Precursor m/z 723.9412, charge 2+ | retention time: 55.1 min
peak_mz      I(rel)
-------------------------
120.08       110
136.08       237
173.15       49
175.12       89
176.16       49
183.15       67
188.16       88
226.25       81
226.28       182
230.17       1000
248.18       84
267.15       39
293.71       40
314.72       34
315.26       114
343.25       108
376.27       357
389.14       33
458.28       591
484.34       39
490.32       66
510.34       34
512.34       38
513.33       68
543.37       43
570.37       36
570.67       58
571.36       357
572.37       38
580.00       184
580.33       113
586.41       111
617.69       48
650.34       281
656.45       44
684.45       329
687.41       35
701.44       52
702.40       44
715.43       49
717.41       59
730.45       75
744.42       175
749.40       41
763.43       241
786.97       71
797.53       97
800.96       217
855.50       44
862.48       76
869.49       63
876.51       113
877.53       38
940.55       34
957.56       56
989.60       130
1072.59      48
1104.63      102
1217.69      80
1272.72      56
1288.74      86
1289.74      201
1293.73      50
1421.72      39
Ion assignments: 376.27 = y1 +K(tmt), 490.32 = y2 +N, 650.34 = y3 +C(cam), 763.43 = y4 +L, 876.51 = y5 +I, 989.60 = y6 +L, 1104.63 = y7 +D, 343.25 = b1 +(tmt)-L, 458.28 = b2 +D, 571.36 = b3 +L, 684.45 = b4 +I, 797.53 = b5 +L, 957.56 = b6 +C(cam), 315.26 = a1, 543.37 = a3, 656.45 = a4, 715.43 = parent-NH3(2+), 230.17 = intact tag
Best hit: (tmt)-LDLILC(cam)NK(tmt) [99%]
Mods: a TMT 6/10/11-plex tag on the N-terminus, carbamidomethylation on C6 and a TMT 6/10/11-plex tag on K8
Precursor error: -0.2 ppm
Order not fixed by the main ion series: none

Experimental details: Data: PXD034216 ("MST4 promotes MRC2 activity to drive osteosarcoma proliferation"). The sample was sourced from Homo sapiens. The sample: strain: SaOS-2; material: osteosarcoma cells; tmt mix: MST4 overexpression and empty vector control, three replicates each. The proteins had been digested by trypsin. Instrument: Orbitrap Fusion, HCD.